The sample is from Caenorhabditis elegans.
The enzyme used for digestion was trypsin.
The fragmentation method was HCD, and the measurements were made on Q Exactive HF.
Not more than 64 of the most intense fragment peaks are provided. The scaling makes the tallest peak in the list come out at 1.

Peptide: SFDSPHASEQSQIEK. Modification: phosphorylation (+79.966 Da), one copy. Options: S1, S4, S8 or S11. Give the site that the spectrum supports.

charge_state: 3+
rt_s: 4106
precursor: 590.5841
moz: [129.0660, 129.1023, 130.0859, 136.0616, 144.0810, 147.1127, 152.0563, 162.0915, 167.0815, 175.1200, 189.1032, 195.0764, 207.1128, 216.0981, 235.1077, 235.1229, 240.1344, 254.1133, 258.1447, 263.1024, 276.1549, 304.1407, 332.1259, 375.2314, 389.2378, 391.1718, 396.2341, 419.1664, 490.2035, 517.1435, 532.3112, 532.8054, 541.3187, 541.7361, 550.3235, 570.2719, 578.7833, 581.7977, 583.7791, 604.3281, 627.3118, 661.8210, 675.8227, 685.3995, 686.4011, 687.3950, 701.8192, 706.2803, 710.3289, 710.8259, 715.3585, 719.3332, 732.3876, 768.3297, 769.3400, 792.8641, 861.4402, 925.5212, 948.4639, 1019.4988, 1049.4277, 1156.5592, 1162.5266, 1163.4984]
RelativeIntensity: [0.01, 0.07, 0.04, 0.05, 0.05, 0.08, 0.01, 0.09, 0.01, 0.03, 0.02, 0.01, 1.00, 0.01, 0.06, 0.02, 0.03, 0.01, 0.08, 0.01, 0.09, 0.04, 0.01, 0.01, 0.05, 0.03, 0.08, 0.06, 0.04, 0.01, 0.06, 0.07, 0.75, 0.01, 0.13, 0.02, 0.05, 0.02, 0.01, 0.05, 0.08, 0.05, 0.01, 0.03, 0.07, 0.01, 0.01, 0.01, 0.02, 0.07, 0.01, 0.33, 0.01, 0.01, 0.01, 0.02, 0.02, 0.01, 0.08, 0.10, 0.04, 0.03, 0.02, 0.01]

The modified residue is S4: SFDS[Phospho]PHASEQSQIEK. A fit to b2+ at 235.1077 and y13++ at 768.3297 is obtained with S4 and not with S1. There is a fit between y11++ at 627.3118, y8+ at 948.4639 and y9+ at 1019.4988 and S4, and none between y11++ at 627.3118, y8+ at 948.4639 and y9+ at 1019.4988 and S8. Supporting ion data: y11++ at 627.3118, y8+ at 948.4639 and y9+ at 1019.4988. Fit: S4, not S11.

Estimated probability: 0.99
Annotated peaks: 147.1127: y1+ | 276.1549: y2+ | 389.2378: y3+ | 604.3281: y5+ | 732.3876: y6+ | 948.4639: y8+ | 1019.4988: y9+ | 1156.5592: y10+ | 578.7833: y10++ | 627.3118: y11++ | 768.3297: y13++ | 235.1077: b2+ | 129.1023: y1-H2O+ | 130.0859: y1-NH3+ | 258.1447: y2-H2O+ | 715.3585: y6-NH3+ | 570.2719: y10-NH3++ | 661.8210: y12-H3PO4++ | 719.3332: y13-H3PO4++ | 792.8641: y14-H3PO4++ | 332.1259: b3-H2O+ | 207.1128: a2+ | 216.0981: QS internal | 263.1024: FD internal | 517.1435: DS[Phospho]PH internal